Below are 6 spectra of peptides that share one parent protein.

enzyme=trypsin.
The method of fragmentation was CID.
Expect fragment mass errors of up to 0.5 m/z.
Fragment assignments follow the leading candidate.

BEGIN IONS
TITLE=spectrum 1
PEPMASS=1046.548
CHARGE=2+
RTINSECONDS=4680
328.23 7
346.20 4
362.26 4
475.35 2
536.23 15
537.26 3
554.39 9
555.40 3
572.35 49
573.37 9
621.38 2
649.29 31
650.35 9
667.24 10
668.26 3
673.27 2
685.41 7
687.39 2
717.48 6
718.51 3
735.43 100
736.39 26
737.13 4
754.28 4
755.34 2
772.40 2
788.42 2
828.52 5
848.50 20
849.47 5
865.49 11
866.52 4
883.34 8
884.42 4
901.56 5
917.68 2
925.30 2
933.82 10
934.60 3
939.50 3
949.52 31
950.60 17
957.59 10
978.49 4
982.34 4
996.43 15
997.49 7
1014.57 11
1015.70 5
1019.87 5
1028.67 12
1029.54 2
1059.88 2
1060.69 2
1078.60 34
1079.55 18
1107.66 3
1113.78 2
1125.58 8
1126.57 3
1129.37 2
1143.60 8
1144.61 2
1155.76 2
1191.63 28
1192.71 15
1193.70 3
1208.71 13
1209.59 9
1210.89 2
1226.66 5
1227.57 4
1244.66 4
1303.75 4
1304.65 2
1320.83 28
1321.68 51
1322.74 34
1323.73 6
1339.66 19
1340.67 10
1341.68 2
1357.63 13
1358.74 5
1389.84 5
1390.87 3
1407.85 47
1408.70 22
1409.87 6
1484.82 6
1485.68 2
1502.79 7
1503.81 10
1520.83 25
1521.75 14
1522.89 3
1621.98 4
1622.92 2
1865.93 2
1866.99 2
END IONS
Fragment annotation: 362.26: y(4) | 475.35: y(5) | 554.39: y(6)-H2O or b(5)-H2O | 572.35: y(6) | 573.37: y(6)+i | 667.24: b(6)-H2O | 668.26: b(6)-H2O+i | 685.41: b(6) | 717.48: y(7)-H2O | 718.51: y(7)-H2O+i | 735.43: y(7) | 736.39: y(7)+i | 772.40: b(7) | 848.50: y(8) | 849.47: y(8)+i | 883.34: b(8)-H2O | 901.56: b(8) | 933.82: y(17)^2 | 949.52: y(9) | 950.60: y(9)+i | 996.43: b(9)-H2O | 997.49: b(9)-H2O+i | 1014.57: b(9) | 1015.70: b(9)+i | 1060.69: y(10)-H2O | 1078.60: y(10) | 1079.55: y(10)+i | 1125.58: b(10)-H2O | 1143.60: b(10) | 1144.61: b(10)+i | 1191.63: y(11) | 1192.71: y(11)+i | 1226.66: b(11)-H2O | 1227.57: b(11)-H2O+i | 1244.66: b(11) | 1303.75: y(12)-NH3 | 1304.65: y(12)-NH3+i | 1320.83: y(12) | 1339.66: b(12)-H2O | 1340.67: b(12)-H2O+i | 1357.63: b(12) | 1358.74: b(12)+i | 1389.84: y(13)-H2O | 1390.87: y(13)-H2O+i | 1407.85: y(13) | 1408.70: y(13)+i | 1503.81: y(14)-NH3 | 1520.83: y(14) | 1521.75: y(14)+i | 1621.98: y(15) | 1622.92: y(15)+i | 1865.93: y(17) | 1866.99: y(17)+i
Suggested sequence: EPPFTLSELETIYPLASGK (secure)

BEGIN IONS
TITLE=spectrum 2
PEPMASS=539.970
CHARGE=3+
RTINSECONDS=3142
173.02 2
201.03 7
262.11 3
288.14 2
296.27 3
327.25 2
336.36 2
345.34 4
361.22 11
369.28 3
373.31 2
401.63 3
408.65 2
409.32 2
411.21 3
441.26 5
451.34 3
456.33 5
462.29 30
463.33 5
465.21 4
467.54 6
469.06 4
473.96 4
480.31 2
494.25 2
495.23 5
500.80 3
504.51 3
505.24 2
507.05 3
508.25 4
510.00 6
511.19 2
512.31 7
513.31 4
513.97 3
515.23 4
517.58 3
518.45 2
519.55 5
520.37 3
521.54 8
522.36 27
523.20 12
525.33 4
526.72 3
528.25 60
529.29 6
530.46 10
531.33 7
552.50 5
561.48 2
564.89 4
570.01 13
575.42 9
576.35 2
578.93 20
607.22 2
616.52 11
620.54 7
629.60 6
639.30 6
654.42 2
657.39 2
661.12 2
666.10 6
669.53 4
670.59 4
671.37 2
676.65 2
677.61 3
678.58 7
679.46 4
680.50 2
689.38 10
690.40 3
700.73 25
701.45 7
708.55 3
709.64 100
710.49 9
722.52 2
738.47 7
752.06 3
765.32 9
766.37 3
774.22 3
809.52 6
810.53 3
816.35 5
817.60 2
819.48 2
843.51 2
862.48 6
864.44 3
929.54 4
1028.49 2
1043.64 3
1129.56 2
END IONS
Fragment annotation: 201.03: b(2) | 262.11: y(2) | 288.14: b(3) | 361.22: y(3) | 462.29: y(4) | 463.33: y(4)+i | 515.23: b(5) | 522.36: b(10)^2 | 570.01: b(11)-H2O^2 | 575.42: y(5) | 576.35: y(5)+i | 578.93: b(11)^2 | 616.52: y(11)^2 | 689.38: y(6) | 690.40: y(6)+i | 700.73: y(13)-H2O^2 or y(13)-NH3^2 | 709.64: y(13)^2 | 816.35: b(8) | 929.54: b(9) | 1043.64: b(10)
Suggested sequence: AESVKPGFLNLTVSR (secure)

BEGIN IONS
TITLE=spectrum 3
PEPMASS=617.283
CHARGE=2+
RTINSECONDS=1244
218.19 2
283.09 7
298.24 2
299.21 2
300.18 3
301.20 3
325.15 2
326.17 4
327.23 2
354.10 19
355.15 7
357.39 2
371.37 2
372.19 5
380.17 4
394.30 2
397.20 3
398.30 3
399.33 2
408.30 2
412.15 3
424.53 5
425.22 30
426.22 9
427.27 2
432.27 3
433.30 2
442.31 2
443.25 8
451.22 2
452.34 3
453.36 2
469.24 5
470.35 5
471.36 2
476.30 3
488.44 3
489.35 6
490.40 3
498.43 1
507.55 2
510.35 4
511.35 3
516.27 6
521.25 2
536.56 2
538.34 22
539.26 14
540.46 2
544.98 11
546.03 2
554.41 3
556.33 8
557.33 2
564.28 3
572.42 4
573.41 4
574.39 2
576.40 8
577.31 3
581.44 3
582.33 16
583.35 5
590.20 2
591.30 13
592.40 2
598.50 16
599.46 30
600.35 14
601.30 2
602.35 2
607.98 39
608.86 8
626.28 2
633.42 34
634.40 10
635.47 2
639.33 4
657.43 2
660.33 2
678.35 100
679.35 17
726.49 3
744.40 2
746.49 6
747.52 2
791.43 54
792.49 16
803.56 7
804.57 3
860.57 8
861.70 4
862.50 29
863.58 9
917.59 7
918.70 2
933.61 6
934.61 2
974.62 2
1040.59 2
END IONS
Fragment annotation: 218.19: y(2) | 283.09: b(3)-H2O | 301.20: b(3) | 354.10: b(4)-H2O | 372.19: b(4) | 425.22: b(5)-H2O | 443.25: b(5) | 476.30: y(4) | 538.34: b(6)-H2O | 556.33: b(6) | 557.33: b(6)+i | 591.30: y(5) | 592.40: y(5)+i | 607.98: parent-H2O^2 | 660.33: y(6)-H2O | 678.35: y(6) | 679.35: y(6)+i | 791.43: y(7) | 792.49: y(7)+i | 862.50: y(8) | 863.58: y(8)+i
Suggested sequence: EGNAAISDEEAK (secure)

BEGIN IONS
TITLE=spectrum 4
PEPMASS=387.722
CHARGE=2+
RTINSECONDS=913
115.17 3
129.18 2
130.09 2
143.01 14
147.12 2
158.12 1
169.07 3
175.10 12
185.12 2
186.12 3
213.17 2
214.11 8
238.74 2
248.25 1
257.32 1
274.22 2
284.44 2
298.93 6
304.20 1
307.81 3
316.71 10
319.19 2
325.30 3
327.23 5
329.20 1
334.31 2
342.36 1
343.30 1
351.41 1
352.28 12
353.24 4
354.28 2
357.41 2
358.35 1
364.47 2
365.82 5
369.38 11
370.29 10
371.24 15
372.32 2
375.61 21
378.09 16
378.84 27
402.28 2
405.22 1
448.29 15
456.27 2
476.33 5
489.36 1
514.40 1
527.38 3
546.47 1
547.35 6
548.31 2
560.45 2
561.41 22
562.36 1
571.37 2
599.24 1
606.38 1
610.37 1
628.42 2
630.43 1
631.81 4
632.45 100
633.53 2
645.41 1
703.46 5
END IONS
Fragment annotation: 115.17: a(2) | 129.18: y(1)-H2O | 143.01: b(2) | 147.12: y(1) | 186.12: a(3) | 214.11: b(3) | 316.71: y(6)^2 | 319.19: y(3) | 327.23: b(4) | 352.28: y(7)^2 | 378.84: parent-H2O^2 | 448.29: y(4) | 456.27: b(5) | 527.38: b(6) | 561.41: y(5) | 562.36: y(5)+i | 632.45: y(6) | 633.53: y(6)+i | 703.46: y(7)
Suggested sequence: AAALEATK (secure)

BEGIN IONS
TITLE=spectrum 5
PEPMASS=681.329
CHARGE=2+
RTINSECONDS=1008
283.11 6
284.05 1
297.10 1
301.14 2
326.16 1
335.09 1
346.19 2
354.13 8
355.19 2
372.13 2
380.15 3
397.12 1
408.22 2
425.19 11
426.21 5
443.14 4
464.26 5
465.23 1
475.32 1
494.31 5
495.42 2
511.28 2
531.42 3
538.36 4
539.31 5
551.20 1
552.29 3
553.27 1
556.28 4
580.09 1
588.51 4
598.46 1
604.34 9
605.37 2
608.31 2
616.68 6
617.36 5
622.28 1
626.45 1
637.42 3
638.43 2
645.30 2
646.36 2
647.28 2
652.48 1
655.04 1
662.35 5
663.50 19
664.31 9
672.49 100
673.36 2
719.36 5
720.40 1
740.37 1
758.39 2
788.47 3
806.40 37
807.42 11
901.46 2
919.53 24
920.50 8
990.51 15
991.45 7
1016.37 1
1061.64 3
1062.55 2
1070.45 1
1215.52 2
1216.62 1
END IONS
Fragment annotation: 283.11: b(3)-H2O | 354.13: b(4)-H2O | 425.19: b(5)-H2O | 443.14: b(5) | 531.42: y(10)^2 | 538.36: b(6)-H2O | 539.31: b(6)-NH3 | 556.28: b(6) | 588.51: y(11)^2 | 604.34: y(5) | 605.37: y(5)+i | 672.49: parent-H2O^2 | 719.36: y(6) | 720.40: y(6)+i | 788.47: y(7)-H2O | 806.40: y(7) | 807.42: y(7)+i | 919.53: y(8) | 920.50: y(8)+i | 990.51: y(9) | 991.45: y(9)+i | 1061.64: y(10) | 1062.55: y(10)+i
Suggested sequence: EGNAAISDEEAKK (secure)

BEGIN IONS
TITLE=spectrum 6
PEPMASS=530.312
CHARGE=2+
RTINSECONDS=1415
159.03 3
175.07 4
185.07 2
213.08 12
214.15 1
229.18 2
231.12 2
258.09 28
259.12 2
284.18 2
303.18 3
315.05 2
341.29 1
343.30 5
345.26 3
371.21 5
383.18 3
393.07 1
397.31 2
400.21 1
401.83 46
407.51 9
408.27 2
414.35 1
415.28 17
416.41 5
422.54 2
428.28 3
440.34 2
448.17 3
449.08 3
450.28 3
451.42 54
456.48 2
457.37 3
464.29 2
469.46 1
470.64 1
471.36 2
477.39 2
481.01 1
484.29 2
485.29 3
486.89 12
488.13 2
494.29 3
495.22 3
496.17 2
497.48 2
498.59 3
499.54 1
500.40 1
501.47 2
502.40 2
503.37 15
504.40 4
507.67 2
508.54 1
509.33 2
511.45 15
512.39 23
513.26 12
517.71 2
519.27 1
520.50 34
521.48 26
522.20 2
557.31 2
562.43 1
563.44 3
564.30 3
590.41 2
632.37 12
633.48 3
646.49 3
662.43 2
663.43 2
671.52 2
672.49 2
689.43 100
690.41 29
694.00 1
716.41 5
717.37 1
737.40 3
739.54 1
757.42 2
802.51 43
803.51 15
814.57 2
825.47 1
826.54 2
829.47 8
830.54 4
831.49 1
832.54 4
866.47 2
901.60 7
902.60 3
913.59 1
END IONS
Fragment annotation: 159.03: b(2) | 175.07: y(1) | 258.09: b(3) | 303.18: y(2) | 343.30: a(4) | 345.26: y(6)^2 | 371.21: b(4) | 401.83: y(7)^2 | 428.28: b(5) | 451.42: y(8)^2 | 485.29: y(4)-H2O | 486.89: y(9)^2 | 503.37: y(4) | 504.40: y(4)+i | 632.37: y(5) | 633.48: y(5)+i | 689.43: y(6) | 690.41: y(6)+i | 802.51: y(7) | 803.51: y(7)+i | 901.60: y(8) | 902.60: y(8)+i
Suggested sequence: SAVIGESLKR (secure)

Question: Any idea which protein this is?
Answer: Arginine--tRNA ligase (argS, A0A1M5ZLJ9, Butyrivibrio fibrisolvens).

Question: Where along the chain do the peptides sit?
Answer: AESVKPGFLNLTVSR (75-89), SAVIGESLKR (136-145), EPPFTLSELETIYPLASGK (195-213), AAALEATK (222-229), EGNAAISDEEAK (418-429), EGNAAISDEEAKK (418-430).

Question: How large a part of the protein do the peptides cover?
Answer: 65 of 590 amino acid residues (11%).